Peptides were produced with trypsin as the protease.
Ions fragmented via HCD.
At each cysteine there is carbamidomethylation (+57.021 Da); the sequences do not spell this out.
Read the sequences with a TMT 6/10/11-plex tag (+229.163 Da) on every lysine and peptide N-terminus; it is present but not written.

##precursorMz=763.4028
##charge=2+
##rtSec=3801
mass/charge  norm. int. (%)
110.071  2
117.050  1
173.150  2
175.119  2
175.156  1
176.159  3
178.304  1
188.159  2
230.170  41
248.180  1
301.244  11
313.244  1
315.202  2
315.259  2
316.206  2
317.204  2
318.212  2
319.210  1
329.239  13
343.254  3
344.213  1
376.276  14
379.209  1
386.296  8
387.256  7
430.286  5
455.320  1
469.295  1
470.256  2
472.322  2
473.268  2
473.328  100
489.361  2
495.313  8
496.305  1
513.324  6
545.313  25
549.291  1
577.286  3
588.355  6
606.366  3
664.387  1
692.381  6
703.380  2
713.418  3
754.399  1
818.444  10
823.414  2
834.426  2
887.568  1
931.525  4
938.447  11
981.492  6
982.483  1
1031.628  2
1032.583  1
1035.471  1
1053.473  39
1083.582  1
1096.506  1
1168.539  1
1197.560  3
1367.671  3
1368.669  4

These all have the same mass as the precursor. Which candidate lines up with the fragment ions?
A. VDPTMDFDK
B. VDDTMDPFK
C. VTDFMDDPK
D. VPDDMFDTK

Best fit: C

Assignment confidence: 0.99
Identified fragments: 473.33 [y2] | 230.17 [whole tag] | 1053.47 [b7] | 545.31 [b3] | 376.28 [y1] | 329.24 [b1] | 301.24 [a1] | 938.45 [b6] | 692.38 [b4] | 588.36 [y3] | 981.49 [y6] | 430.29 [b2] | 1197.56 [y8] | 823.41 [b5] | 703.38 [y4] | 834.43 [y5] | 1096.51 [y7] | 1035.47 [b7-H2O] | 754.40 [precursor-H2O++] | 455.32 [y2-H2O] | 664.39 [a4]